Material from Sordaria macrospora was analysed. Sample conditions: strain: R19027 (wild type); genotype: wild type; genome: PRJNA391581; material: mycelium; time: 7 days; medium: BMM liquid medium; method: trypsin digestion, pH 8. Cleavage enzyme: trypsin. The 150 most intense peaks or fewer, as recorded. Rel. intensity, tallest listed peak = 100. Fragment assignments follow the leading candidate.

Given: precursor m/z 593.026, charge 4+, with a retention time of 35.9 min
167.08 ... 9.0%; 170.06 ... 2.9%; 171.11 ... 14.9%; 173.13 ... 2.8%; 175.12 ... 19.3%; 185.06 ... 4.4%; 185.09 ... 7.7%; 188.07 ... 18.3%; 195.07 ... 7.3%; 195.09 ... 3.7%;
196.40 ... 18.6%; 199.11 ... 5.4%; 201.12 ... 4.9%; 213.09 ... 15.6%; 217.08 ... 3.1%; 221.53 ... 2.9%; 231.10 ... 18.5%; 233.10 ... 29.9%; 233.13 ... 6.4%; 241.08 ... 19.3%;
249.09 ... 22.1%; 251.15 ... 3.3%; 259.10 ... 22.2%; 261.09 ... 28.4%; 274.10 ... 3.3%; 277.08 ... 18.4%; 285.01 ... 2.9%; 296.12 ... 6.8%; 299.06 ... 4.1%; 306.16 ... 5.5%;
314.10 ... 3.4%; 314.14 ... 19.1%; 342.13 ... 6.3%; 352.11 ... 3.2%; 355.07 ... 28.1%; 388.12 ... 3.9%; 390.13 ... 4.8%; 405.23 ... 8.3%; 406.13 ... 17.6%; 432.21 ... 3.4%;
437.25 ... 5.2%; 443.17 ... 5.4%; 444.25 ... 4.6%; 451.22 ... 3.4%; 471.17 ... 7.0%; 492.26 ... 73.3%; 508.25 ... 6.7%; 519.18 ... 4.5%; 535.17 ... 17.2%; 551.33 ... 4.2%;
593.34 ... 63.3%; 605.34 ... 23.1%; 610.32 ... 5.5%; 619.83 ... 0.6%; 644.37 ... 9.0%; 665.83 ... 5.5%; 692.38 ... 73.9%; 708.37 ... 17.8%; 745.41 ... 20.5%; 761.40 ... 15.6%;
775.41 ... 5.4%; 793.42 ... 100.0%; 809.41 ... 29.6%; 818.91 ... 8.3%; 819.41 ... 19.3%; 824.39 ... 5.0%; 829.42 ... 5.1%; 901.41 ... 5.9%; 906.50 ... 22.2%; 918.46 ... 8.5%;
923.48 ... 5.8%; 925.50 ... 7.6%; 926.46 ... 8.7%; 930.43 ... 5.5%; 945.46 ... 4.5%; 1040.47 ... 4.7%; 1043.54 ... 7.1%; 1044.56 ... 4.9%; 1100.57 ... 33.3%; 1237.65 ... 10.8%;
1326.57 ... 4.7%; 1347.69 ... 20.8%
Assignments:
int PT-CO 171.11
int SL-CO 173.13
y1+ 175.12
int PT 199.11
int SL 201.12
b2-CH4SO+ 213.09
int TD 217.08
a2+ 249.09
int TDG 274.10
b2+ 277.08
int PTD-H2O 296.12
y2+ 306.16
int PTD 314.14
b3-CH4SO+ 342.13
b3-H2O+ 388.12
y3+ 405.23
b3+ 406.13
int EPTD 443.17
b4-CH4SO+ 471.17
y4+ 492.26
b4+ 535.17
y5+ 605.34
y11-H2O++ 610.32
y6+ 692.38
y14++ 761.40
y7-H2O+ 775.41
y7+ 793.42
y15++ 818.91
y8+ 906.50
b17-H2O++ 930.43
y10+ 1100.57
y11+ 1237.65
y12-H2O+ 1347.69
Rank 1: M[Oxidation]EEEPTDGVQHGHITSLSVMR
Match confidence: firm, 99%
Alternative assignments: none
Modified residues: oxidation on M1; Molecular formula: C97H157N29O36S2; Monoisotopic mass: 2368.0787 Da; Explained intensity: 54%; Bond coverage: 15 of 20; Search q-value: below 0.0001; Organism: Sordaria macrospora; Observed mass: 2368.075 Da